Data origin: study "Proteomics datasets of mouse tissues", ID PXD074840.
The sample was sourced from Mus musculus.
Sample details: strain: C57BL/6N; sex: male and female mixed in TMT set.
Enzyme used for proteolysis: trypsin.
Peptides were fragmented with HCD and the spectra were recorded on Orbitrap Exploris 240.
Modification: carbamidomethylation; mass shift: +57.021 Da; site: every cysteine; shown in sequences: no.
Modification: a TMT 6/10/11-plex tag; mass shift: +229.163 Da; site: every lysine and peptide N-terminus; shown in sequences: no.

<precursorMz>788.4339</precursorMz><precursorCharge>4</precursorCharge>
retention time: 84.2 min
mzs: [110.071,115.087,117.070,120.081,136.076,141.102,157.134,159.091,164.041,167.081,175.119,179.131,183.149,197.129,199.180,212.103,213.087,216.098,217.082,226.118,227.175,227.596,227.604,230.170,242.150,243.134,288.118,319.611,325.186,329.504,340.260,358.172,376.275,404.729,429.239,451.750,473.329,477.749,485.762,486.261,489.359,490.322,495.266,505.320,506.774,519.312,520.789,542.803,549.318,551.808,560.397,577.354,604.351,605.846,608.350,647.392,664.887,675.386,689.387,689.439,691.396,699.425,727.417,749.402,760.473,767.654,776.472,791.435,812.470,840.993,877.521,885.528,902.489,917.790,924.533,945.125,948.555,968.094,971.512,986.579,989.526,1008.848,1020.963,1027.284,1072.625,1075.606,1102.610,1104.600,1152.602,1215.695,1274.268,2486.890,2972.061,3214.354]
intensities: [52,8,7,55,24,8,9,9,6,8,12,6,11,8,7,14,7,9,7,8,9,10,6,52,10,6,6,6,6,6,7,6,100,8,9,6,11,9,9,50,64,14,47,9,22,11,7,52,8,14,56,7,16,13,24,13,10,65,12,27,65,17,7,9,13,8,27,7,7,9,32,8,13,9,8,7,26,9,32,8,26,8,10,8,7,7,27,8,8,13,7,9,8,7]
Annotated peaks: y(1) 376.28; b(4) 691.40; y(2) 489.36; y(3) 560.40; imm F 120.08; cleaved tag 230.17; y(6) 877.52; b(7)-H2O 971.51; y(4) 689.44; y(5) 776.47; b(8) 1102.61; y(7) 948.56; b(7) 989.53; b(2) 490.32; b(6) 902.49; b(9) 1215.70; IIL internal 340.26; b(3) 577.35; TAAN internal 358.17; SEA internal 288.12
Hits:
1. FISNPNSIILAVTAANTDMATSEALK - very strong
Explained intensity: 42%
Cleavages seen: 14 of 25
Source protein: Dynamin-1-like protein (Dnm1l, Q8K1M6)
Location: 173-198
Organism: Mus musculus
Residues whose order the peaks leave open: F1-I2, P5-N6, L10-M19